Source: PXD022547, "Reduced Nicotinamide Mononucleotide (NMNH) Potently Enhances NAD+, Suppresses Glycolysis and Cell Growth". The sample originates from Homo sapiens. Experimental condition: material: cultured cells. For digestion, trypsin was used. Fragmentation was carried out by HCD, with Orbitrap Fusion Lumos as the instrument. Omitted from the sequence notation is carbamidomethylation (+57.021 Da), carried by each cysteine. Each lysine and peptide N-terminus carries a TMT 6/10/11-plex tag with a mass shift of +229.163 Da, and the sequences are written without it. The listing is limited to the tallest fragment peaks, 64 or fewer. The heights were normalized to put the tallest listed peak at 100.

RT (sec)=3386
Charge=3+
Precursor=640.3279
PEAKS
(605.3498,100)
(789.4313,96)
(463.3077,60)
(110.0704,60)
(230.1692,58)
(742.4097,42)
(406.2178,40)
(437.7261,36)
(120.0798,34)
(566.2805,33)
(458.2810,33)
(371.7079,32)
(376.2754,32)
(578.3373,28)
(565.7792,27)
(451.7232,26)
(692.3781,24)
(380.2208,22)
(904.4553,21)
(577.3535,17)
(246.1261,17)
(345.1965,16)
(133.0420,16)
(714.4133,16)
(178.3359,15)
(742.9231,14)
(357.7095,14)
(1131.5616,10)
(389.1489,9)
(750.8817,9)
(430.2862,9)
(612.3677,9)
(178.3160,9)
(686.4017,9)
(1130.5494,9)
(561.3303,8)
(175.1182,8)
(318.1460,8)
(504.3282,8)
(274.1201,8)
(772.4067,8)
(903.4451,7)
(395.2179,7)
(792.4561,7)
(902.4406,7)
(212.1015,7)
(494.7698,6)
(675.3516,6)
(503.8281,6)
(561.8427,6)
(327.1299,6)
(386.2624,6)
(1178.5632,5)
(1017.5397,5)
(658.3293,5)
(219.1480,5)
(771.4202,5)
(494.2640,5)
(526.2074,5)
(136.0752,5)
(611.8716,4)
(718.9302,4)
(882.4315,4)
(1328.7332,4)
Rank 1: DLFHCIDPNDSK [99%]
Mods: only the fixed ones
Chemical formula: C78[13C]8H133N19[15N]2O26S
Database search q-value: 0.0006
Organism: Homo sapiens
Termini: one end was not made by the enzyme
Order taken from the database: none
Assignments:
ion	m/z
b3	605.3498
y5	789.4313
y2	463.3077
imm H	110.0704
cleaved tag	230.1692
b4	742.4097
imm F	120.0798
b7 2+ M+1	566.2805
b2	458.2810
b4 2+	371.7079
y1	376.2754
y3	578.3373
b7 2+	565.7792
b5 2+	451.7232
y4	692.3781
y6	904.4553
a3	577.3535
int CI-CO	246.1261
b1	345.1965
imm C(cam)	133.0420
a4	714.4133
b7 M+1	1131.5616
int CID	389.1489
a2	430.2862
b7	1130.5494
int CI	274.1201
y5-NH3	772.4067
b5 M+1	903.4451
y5 2+	395.2179
b5	902.4406
int PN	212.1015
y4-NH3	675.3516
int DPN	327.1299
y7	1017.5397
y5-H2O	771.4202
int HCID	526.2074